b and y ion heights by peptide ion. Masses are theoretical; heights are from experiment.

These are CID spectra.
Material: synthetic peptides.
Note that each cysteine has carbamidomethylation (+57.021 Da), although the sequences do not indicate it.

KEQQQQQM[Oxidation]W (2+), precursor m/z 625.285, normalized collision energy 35
205.097 : 96 y1
258.145 : 37 b2
321.664 : 1 b5^2
352.133 : 345 y2
385.693 : 10 b6^2
386.203 : 119 b3
449.723 : 68 b7^2
480.191 : 253 y3
514.262 : 582 b4
523.240 : 999 b8^2
608.250 : 484 y4
642.321 : 250 b5
736.308 : 169 y5
770.379 : 395 b6
864.367 : 144 y6
898.438 : 441 b7
992.425 : 69 y7
1045.473 : 216 b8
1121.468 : 4 y8

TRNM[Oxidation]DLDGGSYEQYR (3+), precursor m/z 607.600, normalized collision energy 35
175.119 : 35 y1
233.624 : 8 y3^2
258.156 : 47 b2
260.121 : 8 b4^2
298.145 : 49 y4^2
317.634 : 88 b5^2
338.182 : 320 y2
372.199 : 27 b3
374.176 : 352 b6^2
379.677 : 653 y5^2
423.193 : 320 y6^2
431.690 : 578 b7^2
451.704 : 181 y7^2
460.201 : 150 b8^2
466.241 : 598 y3
480.215 : 721 y8^2
488.711 : 373 b9^2
519.234 : 85 b4
532.227 : 898 b10^2
537.728 : 351 y9^2
594.270 : 38 y10^2
613.759 : 8 b11^2
634.261 : 215 b5
651.784 : 30 y11^2
678.280 : 424 b12^2
742.310 : 459 b13^2
747.345 : 290 b6
758.347 : 999 y5
782.323 : 54 y13^2
823.841 : 392 b14^2
845.379 : 375 y6
860.373 : 45 y14^2
862.372 : 494 b7
902.400 : 163 y7
919.394 : 178 b8
959.422 : 217 y8
976.415 : 150 b9
1063.447 : 177 b10
1074.449 : 197 y9
1226.511 : 18 b11
1355.553 : 4 b12

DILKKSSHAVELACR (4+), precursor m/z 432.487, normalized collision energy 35
168.078 : 6 y2^2
175.119 : 102 y1
203.597 : 89 y3^2
229.118 : 133 b2
229.146 : 133 b6^3
235.652 : 2 b4^2
258.157 : 5 b7^3
260.139 : 110 y4^2
299.700 : 9 b5^2
319.164 : 14 y8^3
324.660 : 29 y5^2
327.522 : 19 b9^3
335.150 : 476 y2
342.202 : 46 b3
343.216 : 15 b6^2
348.175 : 9 y9^3
360.545 : 104 b10^3
374.195 : 35 y6^2
377.185 : 28 y10^3
386.732 : 11 b7^2
403.559 : 461 b11^3
406.187 : 714 y3
419.884 : 65 y11^3
441.254 : 116 b12^3
455.261 : 64 b8^2
462.582 : 25 y12^3
464.933 : 105 b13^3
470.297 : 20 b4
478.243 : 13 y8^2
490.780 : 319 b9^2
500.277 : 291 y13^3
518.277 : 47 b14^3
519.271 : 240 y4
537.971 : 28 y14^3
540.314 : 283 b10^2
565.275 : 15 y10^2
598.392 : 8 b5
604.835 : 999 b11^2
648.313 : 142 y5
661.377 : 517 b12^2
685.424 : 1 b6
696.896 : 26 b13^2
747.382 : 6 y6
772.456 : 2 b7
776.911 : 1 b14^2
818.419 : 1 y7
980.552 : 7 b9

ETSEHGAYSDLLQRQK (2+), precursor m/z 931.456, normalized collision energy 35
275.171 : 2 y2
318.130 : 15 b3
431.272 : 98 y3
438.180 : 5 b8^2
447.172 : 7 b4
539.210 : 13 b10^2
559.331 : 148 y4
575.814 : 10 y9^2
584.231 : 128 b5
611.333 : 22 y10^2
639.844 : 95 y11^2
641.253 : 54 b6
652.294 : 18 b12^2
672.415 : 140 y5
708.373 : 619 y12^2
712.290 : 163 b7
716.323 : 4 b13^2
772.894 : 105 y13^2
785.499 : 999 y6
794.374 : 109 b14^2
816.410 : 277 y14^2
858.403 : 823 b15^2
866.934 : 943 y15^2
875.353 : 179 b8
900.526 : 204 y7
962.385 : 35 b9
987.558 : 310 y8
1077.412 : 530 b10
1150.621 : 453 y9
1190.496 : 106 b11
1221.659 : 193 y10
1278.680 : 767 y11
1303.580 : 133 b12
1415.739 : 87 y12
1431.639 : 78 b13
1544.782 : 10 y13
1587.740 : 46 b14
1631.814 : 4 y14